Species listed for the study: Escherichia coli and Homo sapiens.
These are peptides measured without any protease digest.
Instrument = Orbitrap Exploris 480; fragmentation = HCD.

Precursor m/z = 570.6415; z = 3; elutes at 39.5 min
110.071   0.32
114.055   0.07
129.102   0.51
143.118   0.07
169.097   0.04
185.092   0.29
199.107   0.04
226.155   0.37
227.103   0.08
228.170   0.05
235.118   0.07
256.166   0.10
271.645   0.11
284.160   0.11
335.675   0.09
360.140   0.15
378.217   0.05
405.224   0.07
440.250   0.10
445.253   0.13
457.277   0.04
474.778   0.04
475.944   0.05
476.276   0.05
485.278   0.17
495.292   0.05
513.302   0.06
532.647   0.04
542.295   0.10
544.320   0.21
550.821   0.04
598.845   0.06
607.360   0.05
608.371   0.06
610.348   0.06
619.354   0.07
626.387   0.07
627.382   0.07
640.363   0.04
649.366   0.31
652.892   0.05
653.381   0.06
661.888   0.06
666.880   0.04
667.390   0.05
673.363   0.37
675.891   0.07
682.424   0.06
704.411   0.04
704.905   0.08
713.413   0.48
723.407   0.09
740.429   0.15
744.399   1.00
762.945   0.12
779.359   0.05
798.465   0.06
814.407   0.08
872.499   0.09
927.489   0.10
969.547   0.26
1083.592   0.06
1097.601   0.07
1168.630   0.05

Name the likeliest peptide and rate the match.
{"HPAVHAGILARNIPED": 0.99}

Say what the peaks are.
Imm-H at 110.071 | b2 at 235.118 | b5 2+ at 271.645 | b7 2+ at 335.675 | y3 at 360.140 | b4 at 405.224 | b12-H2O 2+ at 610.348 | b12 2+ at 619.354 | b13-H2O 2+ at 666.880 | b13 2+ at 675.891 | y7 at 814.407 | y8 at 927.489 | y10 at 1097.601 | y11 at 1168.630

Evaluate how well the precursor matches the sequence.
Referenced to the computed m/z of 570.6409, the error is +1.0 ppm.

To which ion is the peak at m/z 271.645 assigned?
Peak m/z 271.645 -> b5 2+: the first 5 residues (HPAVH), charge 2+.

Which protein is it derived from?
Bifunctional purine biosynthesis protein ATIC (ATIC, P31939, Homo sapiens), residues 69 to 84.